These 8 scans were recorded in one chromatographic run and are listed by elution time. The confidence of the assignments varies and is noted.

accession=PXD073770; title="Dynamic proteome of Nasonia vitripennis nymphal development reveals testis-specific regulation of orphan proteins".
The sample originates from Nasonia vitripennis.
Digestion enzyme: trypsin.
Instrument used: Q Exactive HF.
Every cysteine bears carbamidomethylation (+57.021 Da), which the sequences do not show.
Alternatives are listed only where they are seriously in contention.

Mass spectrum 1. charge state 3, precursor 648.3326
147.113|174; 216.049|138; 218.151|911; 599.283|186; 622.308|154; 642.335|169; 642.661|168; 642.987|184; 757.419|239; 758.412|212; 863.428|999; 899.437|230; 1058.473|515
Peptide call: no peptide assigned

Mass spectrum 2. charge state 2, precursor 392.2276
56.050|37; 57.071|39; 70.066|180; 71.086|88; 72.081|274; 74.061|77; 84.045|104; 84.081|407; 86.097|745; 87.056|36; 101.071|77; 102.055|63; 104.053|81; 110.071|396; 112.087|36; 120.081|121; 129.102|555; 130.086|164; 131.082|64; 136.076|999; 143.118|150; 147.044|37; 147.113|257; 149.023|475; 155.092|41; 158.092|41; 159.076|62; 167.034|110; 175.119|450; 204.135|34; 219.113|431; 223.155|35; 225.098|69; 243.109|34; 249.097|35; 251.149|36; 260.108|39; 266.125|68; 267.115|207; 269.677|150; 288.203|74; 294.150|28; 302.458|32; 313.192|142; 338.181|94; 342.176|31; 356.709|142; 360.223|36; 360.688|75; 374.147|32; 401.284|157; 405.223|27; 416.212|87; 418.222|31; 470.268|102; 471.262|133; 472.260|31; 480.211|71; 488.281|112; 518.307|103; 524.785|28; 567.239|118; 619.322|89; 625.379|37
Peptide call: unassigned

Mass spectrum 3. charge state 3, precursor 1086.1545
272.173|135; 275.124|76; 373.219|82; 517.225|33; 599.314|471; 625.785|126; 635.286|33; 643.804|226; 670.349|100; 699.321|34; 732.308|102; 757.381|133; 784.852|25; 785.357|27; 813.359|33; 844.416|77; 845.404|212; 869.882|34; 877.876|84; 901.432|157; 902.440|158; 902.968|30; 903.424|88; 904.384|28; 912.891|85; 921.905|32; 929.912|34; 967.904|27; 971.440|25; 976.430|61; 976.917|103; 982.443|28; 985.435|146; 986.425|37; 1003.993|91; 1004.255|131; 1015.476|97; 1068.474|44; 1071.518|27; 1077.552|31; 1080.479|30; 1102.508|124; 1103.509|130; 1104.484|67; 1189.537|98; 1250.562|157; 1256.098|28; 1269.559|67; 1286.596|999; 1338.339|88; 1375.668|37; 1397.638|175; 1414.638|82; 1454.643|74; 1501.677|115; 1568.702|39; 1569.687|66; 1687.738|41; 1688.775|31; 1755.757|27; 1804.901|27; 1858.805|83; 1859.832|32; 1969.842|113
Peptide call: none found

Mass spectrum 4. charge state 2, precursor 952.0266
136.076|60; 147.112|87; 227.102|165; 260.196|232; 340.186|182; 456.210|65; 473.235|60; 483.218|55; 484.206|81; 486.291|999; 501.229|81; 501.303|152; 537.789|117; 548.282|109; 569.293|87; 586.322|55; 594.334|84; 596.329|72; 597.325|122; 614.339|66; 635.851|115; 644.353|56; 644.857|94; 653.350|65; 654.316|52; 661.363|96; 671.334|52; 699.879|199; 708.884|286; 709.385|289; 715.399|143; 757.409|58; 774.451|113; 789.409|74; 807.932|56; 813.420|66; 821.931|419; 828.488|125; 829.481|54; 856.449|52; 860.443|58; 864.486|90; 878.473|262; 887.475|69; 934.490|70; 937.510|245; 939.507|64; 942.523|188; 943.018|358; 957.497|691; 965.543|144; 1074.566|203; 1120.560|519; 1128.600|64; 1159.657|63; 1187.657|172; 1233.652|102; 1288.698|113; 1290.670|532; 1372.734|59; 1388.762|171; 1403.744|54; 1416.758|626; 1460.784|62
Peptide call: not identified
Part of the spectrum fits: RVYEILYHLTQPEIK, 2+, precursor 951.53. Ions: 147.112 (y1), 260.196 (y2), 486.291 (y4), 548.282 (b4), 661.363 (b5), 715.399 (y6), 774.451 (b6), 828.488 (y7), 937.510 (b7), 965.543 (y8), 1128.600 (y9), 1187.657 (b9), 1288.698 (b10), 1416.758 (b11)

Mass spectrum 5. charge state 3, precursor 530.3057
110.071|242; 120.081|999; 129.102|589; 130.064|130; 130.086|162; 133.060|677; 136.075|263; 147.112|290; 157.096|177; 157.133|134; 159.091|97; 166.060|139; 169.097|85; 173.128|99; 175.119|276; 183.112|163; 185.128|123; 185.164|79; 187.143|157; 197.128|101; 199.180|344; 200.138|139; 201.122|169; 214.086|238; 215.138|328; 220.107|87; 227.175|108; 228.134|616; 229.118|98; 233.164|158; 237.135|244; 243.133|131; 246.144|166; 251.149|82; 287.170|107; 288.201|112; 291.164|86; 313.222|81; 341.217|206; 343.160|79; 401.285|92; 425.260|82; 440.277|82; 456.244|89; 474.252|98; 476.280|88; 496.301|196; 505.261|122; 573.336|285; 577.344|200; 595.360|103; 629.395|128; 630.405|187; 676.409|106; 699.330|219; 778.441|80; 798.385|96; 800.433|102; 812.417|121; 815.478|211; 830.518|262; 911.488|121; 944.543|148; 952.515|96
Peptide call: unknown

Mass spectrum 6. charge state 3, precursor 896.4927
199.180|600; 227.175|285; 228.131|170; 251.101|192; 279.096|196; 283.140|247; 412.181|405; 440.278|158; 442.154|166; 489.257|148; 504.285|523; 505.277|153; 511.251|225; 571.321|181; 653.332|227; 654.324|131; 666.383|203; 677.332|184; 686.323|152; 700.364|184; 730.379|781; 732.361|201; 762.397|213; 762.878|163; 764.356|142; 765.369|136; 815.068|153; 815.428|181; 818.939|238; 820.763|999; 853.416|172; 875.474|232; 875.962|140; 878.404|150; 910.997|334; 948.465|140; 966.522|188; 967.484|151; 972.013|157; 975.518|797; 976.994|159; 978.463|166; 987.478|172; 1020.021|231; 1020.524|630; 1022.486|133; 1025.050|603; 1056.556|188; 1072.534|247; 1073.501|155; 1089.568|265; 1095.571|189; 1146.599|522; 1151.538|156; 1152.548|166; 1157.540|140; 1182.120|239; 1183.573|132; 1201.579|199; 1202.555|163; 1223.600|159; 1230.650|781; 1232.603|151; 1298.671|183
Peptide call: not identified
Part of the spectrum fits: TTGLEHLTLEQM(+15.99)LEDNLPEPM(+15.99)LK, 3+, precursor 895.44. Ions: 504.285 (y4), 730.379 (y6), 966.522 (b9), 1072.534 (y9), 1095.571 (b10), 1201.579 (y10)

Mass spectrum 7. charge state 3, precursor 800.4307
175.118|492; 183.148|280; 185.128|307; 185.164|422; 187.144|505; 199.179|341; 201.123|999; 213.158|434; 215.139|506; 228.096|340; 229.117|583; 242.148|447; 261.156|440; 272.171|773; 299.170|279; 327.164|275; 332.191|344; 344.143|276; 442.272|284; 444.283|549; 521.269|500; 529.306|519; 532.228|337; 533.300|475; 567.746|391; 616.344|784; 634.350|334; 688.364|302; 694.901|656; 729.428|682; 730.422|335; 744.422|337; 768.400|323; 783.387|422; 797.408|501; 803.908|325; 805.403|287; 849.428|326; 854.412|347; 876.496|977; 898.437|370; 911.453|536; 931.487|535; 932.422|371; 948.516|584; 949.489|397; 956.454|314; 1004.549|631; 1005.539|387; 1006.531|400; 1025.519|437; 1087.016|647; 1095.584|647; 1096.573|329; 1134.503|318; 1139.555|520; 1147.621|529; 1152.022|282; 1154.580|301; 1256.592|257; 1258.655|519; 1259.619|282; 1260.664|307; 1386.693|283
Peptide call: SASVLALAATQQYFFLQEVANK
Match confidence: 0.90
Precursor mass error: +7.1 ppm | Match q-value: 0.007
Fragment matches: 1095.584 (y9), 948.516 (y8), 931.487 (y8-NH3), 1147.621 (y21-H2O(2+)), 529.306 (b6), 1258.655 (y10), 261.156 (y2), 332.191 (y3), 228.096 (b3-H2O), 688.364 (y6), 1386.693 (y11), 327.164 (b4-H2O)

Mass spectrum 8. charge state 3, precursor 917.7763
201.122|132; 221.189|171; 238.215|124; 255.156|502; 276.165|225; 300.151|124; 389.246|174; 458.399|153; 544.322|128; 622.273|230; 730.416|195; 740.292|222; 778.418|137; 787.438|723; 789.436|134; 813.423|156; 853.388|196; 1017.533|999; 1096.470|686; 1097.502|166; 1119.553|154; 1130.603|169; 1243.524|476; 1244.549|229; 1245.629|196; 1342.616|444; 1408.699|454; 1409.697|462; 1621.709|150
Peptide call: not identified